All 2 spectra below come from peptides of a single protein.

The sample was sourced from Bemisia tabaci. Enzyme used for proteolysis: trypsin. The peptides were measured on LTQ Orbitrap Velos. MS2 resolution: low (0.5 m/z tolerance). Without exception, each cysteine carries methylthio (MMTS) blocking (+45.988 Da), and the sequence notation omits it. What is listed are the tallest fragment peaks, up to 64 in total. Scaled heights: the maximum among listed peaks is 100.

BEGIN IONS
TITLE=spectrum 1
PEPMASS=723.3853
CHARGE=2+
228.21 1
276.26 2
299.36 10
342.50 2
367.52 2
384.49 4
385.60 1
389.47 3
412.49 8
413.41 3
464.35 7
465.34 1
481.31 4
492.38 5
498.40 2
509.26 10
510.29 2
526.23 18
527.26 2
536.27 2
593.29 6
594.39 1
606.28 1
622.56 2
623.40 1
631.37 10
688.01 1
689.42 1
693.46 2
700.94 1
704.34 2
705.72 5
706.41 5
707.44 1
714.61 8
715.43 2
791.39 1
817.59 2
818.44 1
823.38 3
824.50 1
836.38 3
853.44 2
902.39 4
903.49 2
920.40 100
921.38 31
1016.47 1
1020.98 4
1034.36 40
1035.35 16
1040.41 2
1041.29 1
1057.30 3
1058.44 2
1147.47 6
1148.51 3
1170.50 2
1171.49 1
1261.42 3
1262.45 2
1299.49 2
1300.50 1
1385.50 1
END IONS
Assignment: ALNLNPTEGFIEK (99%)
Identified fragments:
* 299.36 = b(3)
* 412.49 = y(7)(2+) or b(4)
* 498.40 = a(5)
* 509.26 = b(5)-NH3
* 510.29 = b(5)-NH3 M+1
* 526.23 = b(5)
* 527.26 = b(5) M+1
* 536.27 = y(4)
* 593.29 = y(5)
* 594.39 = y(5) M+1
* 631.37 = y(11)(2+)
* 706.41 = b(7)-H2O
* 714.61 = precursor-H2O(2+)
* 823.38 = y(7)
* 824.50 = y(7) M+1
* 836.38 = b(8)-NH3
* 902.39 = y(8)-H2O
* 903.49 = y(8)-H2O M+1
* 920.40 = y(8)
* 921.38 = y(8) M+1
* 1034.36 = y(9)
* 1035.35 = y(9) M+1
* 1040.41 = b(10)-NH3
* 1041.29 = b(10)-NH3 M+1
* 1057.30 = b(10)
* 1058.44 = b(10) M+1
* 1147.47 = y(10)
* 1148.51 = y(10) M+1
* 1261.42 = y(11)
* 1262.45 = y(11) M+1

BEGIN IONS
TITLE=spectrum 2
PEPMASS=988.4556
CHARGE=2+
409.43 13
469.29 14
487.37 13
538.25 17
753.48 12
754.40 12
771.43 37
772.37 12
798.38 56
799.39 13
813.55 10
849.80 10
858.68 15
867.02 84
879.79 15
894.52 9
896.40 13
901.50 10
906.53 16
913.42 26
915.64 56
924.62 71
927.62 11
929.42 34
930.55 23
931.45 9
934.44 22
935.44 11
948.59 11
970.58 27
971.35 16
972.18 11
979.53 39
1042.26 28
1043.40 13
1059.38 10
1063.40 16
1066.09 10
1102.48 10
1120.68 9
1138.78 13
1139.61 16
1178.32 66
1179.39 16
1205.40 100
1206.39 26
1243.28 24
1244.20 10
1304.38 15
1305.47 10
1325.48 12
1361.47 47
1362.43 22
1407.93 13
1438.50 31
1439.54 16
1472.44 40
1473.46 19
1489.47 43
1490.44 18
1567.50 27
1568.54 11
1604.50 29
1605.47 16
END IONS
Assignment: KDKDQGVYEDFIECLK (99%)
Identified fragments:
* 538.25 = y(4)
* 771.43 = b(7)
* 772.37 = b(7) M+1
* 798.38 = y(6)
* 799.39 = y(6) M+1
* 867.02 = y(14)(2+)
* 913.42 = y(7)
* 915.64 = b(15)(2+) or y(15)-H2O(2+)
* 924.62 = y(15)(2+)
* 934.44 = b(8)
* 935.44 = b(8) M+1
* 979.53 = precursor-H2O(2+)
* 1042.26 = y(8)
* 1043.40 = y(8) M+1
* 1063.40 = b(9)
* 1178.32 = b(10)
* 1179.39 = b(10) M+1
* 1205.40 = y(9)
* 1206.39 = y(9) M+1
* 1304.38 = y(10)
* 1305.47 = y(10) M+1
* 1325.48 = b(11)
* 1361.47 = y(11)
* 1362.43 = y(11) M+1
* 1438.50 = b(12)
* 1439.54 = b(12) M+1
* 1489.47 = y(12)
* 1490.44 = y(12) M+1
* 1567.50 = b(13)
* 1568.54 = b(13) M+1
* 1604.50 = y(13)
* 1605.47 = y(13) M+1

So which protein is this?
Myosin light chain alkali (BEMITA_LOCUS13167, A0A9P0AHW2).

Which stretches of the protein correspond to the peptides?
ALNLNPTEGFIEK (8-20), KDKDQGVYEDFIECLK (46-61).

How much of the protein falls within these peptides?
They cover 29 of 114 residues (25%).